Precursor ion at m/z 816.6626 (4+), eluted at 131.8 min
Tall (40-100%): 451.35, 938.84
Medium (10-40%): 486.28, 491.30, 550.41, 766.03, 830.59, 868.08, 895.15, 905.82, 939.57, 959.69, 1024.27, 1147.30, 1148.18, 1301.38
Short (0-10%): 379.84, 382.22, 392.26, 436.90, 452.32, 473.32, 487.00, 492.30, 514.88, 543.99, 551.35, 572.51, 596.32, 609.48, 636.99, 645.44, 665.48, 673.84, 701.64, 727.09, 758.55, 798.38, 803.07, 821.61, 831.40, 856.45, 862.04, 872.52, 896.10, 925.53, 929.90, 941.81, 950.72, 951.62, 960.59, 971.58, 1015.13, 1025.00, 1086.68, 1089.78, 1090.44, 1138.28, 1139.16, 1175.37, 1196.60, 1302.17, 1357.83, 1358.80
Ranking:
* (+304.21)-SVPGLNVDMEEEEEEEDIDHLVK(+304.21) (confidence 99%)
Mods: a TMTpro tag on the N-terminus and a TMTpro tag on K23
Elemental formula: C127[13C]14H225N29[15N]4O52S
Mass error: +5.0 ppm
Matched intensity: 48%
Bond coverage: 14 of 22
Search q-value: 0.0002
Source protein: Synaptotagmin-like protein 4 (SYTL4, Q96C24)
Position in protein: 296-318
Species: Homo sapiens
Stretches of unproven order: P3-L5, E15-L21
Fragment ions:
m/z 392.26: b1
m/z 451.35: y1
m/z 452.32: y1 M+1
m/z 473.32: b2-H2O
m/z 486.28: b7²⁺
m/z 491.30: b2
m/z 492.30: b2 M+1
m/z 550.41: y2
m/z 551.35: y2 M+1
m/z 701.64: y9²⁺
m/z 758.55: b5
m/z 766.03: y10²⁺
m/z 803.07: b12²⁺
m/z 830.59: y11²⁺
m/z 872.52: b6
m/z 895.15: y12²⁺
m/z 959.69: y13²⁺
m/z 971.58: b7
m/z 1024.27: y14²⁺
m/z 1086.68: b8
m/z 1089.78: y15²⁺
m/z 1147.30: y16²⁺
m/z 1196.60: y17²⁺
m/z 1301.38: b20²⁺ or y19-H2O²⁺
m/z 1357.83: b21²⁺

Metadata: Source organism: Homo sapiens. Recorded for this sample: strain: HEK293A; material: cells; extract: streptavidin pulldown of biotinylated proteins; multiplexed conditions: Galphaq(Q209L)-TurboID, Galphaq(wild type)-TurboID, TurboID-CaaX control. Peptides were produced with trypsin as the protease. Precursors were fragmented using CID; instrument: Orbitrap Fusion. MS2 resolution: low (0.5 m/z tolerance).